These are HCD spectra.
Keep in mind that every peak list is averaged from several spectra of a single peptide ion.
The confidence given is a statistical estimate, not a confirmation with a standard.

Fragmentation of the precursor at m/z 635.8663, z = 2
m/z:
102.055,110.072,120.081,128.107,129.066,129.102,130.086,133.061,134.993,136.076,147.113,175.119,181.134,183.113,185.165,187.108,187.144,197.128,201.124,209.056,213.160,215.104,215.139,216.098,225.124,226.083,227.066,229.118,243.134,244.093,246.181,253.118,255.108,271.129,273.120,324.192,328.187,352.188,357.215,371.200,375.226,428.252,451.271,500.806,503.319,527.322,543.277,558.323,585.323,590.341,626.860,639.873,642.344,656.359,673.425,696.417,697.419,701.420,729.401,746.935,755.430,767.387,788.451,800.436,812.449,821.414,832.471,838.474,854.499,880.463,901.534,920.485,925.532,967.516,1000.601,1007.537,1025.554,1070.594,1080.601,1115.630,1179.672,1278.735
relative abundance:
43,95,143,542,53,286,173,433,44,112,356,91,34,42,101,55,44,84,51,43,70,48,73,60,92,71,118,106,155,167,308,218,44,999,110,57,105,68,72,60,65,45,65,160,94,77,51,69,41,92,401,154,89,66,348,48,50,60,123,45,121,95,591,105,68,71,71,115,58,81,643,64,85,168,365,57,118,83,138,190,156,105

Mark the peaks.
147.113 y1 +K, 246.181 y2 +V, 375.226 y3 +E, 503.319 y4 +K, 673.425 y6 +GL, 788.451 y7 +D, 901.534 y8 +L, 451.271 y8^2, 1000.601 y9 +V, 500.806 y9^2, 1115.630 y10 +D, 558.323 y10^2, 271.129 b2 +[+42.0106]-LD, 1025.554 b9, 129.102 y1-18, 130.086 y1-17, 357.215 y3-18, 253.118 b2-18, 352.188 b3-18, 1007.537 b9-18, 128.107 a1, 243.134 a2, 626.860 precursor-18^2, 185.165 int. VL-28, 187.108 int. DV-28, 201.124 int. LD-28, 213.160 int. VL, 215.104 int. DV, 229.118 int. LD, 328.187 int. DVL, 428.252 int. GLKE, 102.055 imm. E

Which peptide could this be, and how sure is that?
[+42.0106]-LDVLDGLKEVK (prob. 99%)

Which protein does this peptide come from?
Adenylosuccinate synthetase (purA, P0A7D4), residues 333 to 343.

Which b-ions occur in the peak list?
b2 and b9.